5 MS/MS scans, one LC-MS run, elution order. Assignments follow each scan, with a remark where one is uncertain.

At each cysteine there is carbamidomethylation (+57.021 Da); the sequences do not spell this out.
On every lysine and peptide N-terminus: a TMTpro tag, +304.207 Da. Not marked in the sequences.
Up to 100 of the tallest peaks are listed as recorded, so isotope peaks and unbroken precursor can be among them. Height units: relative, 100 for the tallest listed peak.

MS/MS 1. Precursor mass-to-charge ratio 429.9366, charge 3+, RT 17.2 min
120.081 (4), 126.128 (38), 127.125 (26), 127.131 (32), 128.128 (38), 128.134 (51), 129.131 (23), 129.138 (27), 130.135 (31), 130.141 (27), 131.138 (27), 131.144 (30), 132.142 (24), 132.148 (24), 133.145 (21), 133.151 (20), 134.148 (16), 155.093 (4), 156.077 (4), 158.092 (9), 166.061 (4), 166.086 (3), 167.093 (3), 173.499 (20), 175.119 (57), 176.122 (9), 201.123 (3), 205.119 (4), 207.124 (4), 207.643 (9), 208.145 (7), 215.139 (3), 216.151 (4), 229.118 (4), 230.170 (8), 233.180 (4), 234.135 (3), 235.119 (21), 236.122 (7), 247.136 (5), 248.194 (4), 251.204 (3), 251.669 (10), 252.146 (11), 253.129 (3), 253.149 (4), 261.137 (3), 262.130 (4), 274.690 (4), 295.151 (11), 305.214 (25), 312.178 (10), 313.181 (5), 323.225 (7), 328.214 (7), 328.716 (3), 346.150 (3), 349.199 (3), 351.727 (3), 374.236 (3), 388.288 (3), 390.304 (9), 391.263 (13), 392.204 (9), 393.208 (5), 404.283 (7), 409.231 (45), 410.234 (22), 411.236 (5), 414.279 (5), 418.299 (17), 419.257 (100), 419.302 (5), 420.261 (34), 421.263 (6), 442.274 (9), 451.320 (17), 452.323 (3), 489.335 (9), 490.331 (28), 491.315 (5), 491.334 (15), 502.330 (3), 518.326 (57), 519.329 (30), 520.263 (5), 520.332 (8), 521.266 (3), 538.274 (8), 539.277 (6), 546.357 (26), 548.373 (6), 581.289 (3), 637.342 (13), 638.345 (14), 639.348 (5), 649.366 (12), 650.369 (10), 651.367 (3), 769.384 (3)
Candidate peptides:
  LAGHGPK (confidence 0.55)
  another sequence or form (confidence 0.45)
Measured neutral mass: 1286.788 Da
Fragment matches: 126.128 is reporter, 127.125 is reporter, 127.131 is reporter, 128.128 is reporter, 128.134 is reporter, 129.131 is reporter, 129.138 is reporter, 130.135 is reporter, 130.141 is reporter, 131.138 is reporter, 131.144 is reporter, 132.142 is reporter, 132.148 is reporter, 133.145 is reporter, 133.151 is reporter, 134.148 is reporter, 274.690 is y2²⁺, 305.214 is cleaved tag, 390.304 is a1, 418.299 is b1, 419.302 is b1+i, 451.320 is y1, 452.323 is y1+i, 489.335 is b2, 546.357 is b3, 548.373 is y2

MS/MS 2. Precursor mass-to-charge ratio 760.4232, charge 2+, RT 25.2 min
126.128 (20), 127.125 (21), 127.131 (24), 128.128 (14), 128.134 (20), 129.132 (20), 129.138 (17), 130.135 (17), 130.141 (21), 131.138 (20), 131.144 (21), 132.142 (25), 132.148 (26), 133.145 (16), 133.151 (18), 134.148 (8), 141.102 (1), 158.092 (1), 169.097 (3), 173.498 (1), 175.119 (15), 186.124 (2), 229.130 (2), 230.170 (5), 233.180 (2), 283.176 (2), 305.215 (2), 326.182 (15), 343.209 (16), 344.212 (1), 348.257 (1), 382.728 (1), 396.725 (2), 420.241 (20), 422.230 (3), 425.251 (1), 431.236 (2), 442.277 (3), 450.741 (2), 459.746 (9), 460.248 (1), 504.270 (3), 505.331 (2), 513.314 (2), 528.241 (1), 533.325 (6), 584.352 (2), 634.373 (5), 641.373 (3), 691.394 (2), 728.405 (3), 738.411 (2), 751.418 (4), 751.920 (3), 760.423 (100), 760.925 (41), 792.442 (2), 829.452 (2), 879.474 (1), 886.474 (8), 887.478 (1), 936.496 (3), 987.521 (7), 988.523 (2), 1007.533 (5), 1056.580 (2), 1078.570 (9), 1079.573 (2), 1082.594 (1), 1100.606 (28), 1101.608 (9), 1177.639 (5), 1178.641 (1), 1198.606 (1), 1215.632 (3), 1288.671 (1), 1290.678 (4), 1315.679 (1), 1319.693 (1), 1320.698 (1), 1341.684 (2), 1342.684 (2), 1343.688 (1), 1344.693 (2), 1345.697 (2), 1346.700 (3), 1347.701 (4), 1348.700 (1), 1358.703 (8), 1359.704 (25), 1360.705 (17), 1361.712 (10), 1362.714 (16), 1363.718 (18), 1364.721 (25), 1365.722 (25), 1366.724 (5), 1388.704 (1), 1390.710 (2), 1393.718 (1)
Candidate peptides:
  HAQSFLTQAGR (confidence 0.55)
  another sequence or form (confidence 0.45)
Measured neutral mass: 1518.832 Da
Fragment matches: 126.128 is reporter, 127.125 is reporter, 127.131 is reporter, 128.128 is reporter, 128.134 is reporter, 129.132 is reporter, 129.138 is reporter, 130.135 is reporter, 130.141 is reporter, 131.138 is reporter, 131.144 is reporter, 132.142 is reporter, 132.148 is reporter, 133.145 is reporter, 133.151 is reporter, 134.148 is reporter, 158.092 is y1-NH3, 175.119 is y1, 305.215 is cleaved tag, 396.725 is y7²⁺, 431.236 is y4, 442.277 is b1, 504.270 is y9²⁺, 513.314 is b2, 641.373 is b3, 728.405 is b4, 751.418 is p-H2O²⁺, 751.920 is p-H2O²⁺+i, 760.423 is p²⁺, 760.925 is p²⁺+i, 792.442 is y7, 879.474 is y8, 1007.533 is y9, 1078.570 is y10, 1079.573 is y10+i

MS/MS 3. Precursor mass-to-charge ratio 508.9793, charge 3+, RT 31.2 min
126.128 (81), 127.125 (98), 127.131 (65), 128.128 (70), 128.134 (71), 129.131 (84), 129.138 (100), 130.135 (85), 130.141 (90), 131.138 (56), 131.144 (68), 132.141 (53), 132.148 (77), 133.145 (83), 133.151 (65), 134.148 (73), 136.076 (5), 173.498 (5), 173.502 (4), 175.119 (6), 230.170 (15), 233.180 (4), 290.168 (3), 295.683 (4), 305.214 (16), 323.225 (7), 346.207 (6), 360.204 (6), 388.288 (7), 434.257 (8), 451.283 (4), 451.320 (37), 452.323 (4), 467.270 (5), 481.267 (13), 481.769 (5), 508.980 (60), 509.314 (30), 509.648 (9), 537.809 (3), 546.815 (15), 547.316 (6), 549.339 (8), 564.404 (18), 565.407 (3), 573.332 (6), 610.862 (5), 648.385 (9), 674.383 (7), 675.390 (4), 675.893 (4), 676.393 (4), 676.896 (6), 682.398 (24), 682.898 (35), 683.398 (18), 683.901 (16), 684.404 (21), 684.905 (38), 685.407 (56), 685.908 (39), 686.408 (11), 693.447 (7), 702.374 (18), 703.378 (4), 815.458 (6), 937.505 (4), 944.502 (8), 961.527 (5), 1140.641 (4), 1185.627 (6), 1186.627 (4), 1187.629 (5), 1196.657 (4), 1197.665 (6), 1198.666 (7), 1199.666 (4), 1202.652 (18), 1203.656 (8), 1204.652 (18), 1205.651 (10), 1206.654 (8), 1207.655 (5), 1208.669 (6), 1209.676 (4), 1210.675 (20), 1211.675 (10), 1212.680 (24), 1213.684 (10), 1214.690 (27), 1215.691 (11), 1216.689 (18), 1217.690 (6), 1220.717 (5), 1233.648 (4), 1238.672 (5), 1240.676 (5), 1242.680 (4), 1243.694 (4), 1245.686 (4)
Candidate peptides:
  ERELEIK (confidence 0.75)
  ERELELK (confidence 0.15)
These differ only by I and L, which have the same mass.
Measured neutral mass: 1523.916 Da
Fragment matches for the first candidate: 126.128 is reporter, 127.125 is reporter, 127.131 is reporter, 128.128 is reporter, 128.134 is reporter, 129.131 is reporter, 129.138 is reporter, 130.135 is reporter, 130.141 is reporter, 131.138 is reporter, 131.144 is reporter, 132.141 is reporter, 132.148 is reporter, 133.145 is reporter, 133.151 is reporter, 134.148 is reporter, 295.683 is b2²⁺, 305.214 is cleaved tag, 360.204 is b3²⁺, 434.257 is b1, 451.320 is y1, 452.323 is y1+i, 481.267 is b5²⁺, 481.769 is b5²⁺+i, 508.980 is p³⁺, 509.314 is p³⁺+i, 509.648 is p³⁺+2i, 537.809 is b6²⁺, 564.404 is y2, 565.407 is y2+i, 573.332 is b2-NH3, 693.447 is y3, 702.374 is b3-NH3, 703.378 is b3-NH3+i, 815.458 is b4-NH3, 944.502 is b5-NH3, 961.527 is b5

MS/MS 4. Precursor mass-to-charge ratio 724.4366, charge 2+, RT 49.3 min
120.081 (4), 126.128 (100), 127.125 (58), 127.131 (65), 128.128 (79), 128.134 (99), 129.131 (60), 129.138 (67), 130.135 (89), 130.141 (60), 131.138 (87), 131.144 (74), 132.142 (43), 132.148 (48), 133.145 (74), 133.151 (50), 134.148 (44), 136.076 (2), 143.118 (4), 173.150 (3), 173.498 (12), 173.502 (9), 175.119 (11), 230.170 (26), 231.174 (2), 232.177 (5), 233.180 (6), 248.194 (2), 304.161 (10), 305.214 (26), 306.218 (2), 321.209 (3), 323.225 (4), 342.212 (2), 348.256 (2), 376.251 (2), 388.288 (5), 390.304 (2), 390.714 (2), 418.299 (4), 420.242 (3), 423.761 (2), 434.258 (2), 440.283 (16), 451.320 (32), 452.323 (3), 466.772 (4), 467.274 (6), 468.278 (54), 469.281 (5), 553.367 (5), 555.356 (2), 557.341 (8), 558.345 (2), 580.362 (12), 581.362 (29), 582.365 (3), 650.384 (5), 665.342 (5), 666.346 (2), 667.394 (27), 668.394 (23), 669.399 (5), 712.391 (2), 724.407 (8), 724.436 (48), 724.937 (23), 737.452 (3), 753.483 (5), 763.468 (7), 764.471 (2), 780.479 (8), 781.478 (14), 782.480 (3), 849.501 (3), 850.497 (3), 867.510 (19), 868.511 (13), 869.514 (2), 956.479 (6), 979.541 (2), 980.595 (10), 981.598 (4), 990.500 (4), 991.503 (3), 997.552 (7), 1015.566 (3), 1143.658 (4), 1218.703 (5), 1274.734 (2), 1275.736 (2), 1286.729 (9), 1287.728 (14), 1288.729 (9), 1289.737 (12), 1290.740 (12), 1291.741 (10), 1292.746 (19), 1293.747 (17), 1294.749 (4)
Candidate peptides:
  YISLSEK (confidence 0.90)
PTMs: only the fixed ones; Precursor mass error: +0.5 ppm; Measured neutral mass: 1446.859 Da; Order taken from the database: none
Fragment matches: 126.128 is reporter, 127.125 is reporter, 127.131 is reporter, 128.128 is reporter, 128.134 is reporter, 129.131 is reporter, 129.138 is reporter, 130.135 is reporter, 130.141 is reporter, 131.138 is reporter, 131.144 is reporter, 132.142 is reporter, 132.148 is reporter, 133.145 is reporter, 133.151 is reporter, 134.148 is reporter, 136.076 is imm(Y), 305.214 is cleaved tag, 306.218 is cleaved tag+i, 434.258 is y5²⁺, 440.283 is a1, 451.320 is y1, 452.323 is y1+i, 468.278 is b1, 469.281 is b1+i, 553.367 is a2, 580.362 is y2, 581.362 is b2, 582.365 is b2+i, 650.384 is b3-H2O, 667.394 is y3, 668.394 is y3+i, 669.399 is y3+2i, 724.436 is p²⁺, 724.937 is p²⁺+i, 753.483 is a4, 763.468 is b4-H2O, 764.471 is b4-H2O+i, 780.479 is y4, 781.478 is b4, 782.480 is b4+i, 849.501 is y5-H2O, 850.497 is b5-H2O, 867.510 is y5, 868.511 is y5+i, 869.514 is y5+2i, 979.541 is b6-H2O, 980.595 is y6, 981.598 is y6+i, 997.552 is b6

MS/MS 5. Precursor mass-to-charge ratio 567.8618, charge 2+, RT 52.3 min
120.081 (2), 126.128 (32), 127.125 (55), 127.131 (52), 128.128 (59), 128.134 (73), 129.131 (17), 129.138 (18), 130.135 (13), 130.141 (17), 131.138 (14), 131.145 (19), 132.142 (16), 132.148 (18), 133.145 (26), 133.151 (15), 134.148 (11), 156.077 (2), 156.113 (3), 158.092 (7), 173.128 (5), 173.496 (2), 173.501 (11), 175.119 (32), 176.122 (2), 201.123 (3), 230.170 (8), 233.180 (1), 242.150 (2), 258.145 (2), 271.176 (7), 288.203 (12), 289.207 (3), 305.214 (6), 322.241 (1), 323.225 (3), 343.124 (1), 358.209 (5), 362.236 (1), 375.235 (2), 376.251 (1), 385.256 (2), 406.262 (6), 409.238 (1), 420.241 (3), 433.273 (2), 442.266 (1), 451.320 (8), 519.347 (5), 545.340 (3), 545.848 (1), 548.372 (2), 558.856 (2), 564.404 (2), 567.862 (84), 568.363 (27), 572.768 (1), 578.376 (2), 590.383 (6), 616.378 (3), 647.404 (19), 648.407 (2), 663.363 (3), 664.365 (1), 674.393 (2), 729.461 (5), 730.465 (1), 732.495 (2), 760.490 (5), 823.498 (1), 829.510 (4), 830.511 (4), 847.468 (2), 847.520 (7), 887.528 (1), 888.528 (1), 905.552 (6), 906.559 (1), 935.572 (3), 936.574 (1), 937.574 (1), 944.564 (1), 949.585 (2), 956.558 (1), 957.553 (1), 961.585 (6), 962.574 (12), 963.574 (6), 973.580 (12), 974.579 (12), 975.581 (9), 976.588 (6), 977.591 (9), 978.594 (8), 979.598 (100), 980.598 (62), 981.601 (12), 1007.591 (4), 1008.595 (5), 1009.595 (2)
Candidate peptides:
  TLQLSLR (confidence 0.75)
  another sequence or form (confidence 0.25)
Measured neutral mass: 1133.709 Da
Fragment matches: 126.128 is reporter, 127.125 is reporter, 127.131 is reporter, 128.128 is reporter, 128.134 is reporter, 129.131 is reporter, 129.138 is reporter, 130.135 is reporter, 130.141 is reporter, 131.138 is reporter, 131.145 is reporter, 132.142 is reporter, 132.148 is reporter, 133.145 is reporter, 133.151 is reporter, 134.148 is reporter, 158.092 is y1-NH3, 175.119 is y1, 176.122 is y1+i, 271.176 is y2-NH3, 288.203 is y2, 289.207 is y2+i, 305.214 is cleaved tag, 358.209 is y3-NH3, 375.235 is y3, 406.262 is b1, 442.266 is internal LQLS, 519.347 is b2, 558.856 is p-H2O²⁺, 567.862 is p²⁺, 568.363 is p²⁺+i, 616.378 is y5, 647.404 is b3, 648.407 is b3+i, 729.461 is y6, 730.465 is y6+i, 732.495 is a4, 760.490 is b4, 829.510 is b5-H2O, 830.511 is b5-H2O+i, 847.520 is b5

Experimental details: The origin of the sample is Rattus norvegicus. Sample conditions: material: whole brain. The peptides result from digestion with trypsin. The instrument was Orbitrap Fusion, and the fragmentation method was HCD.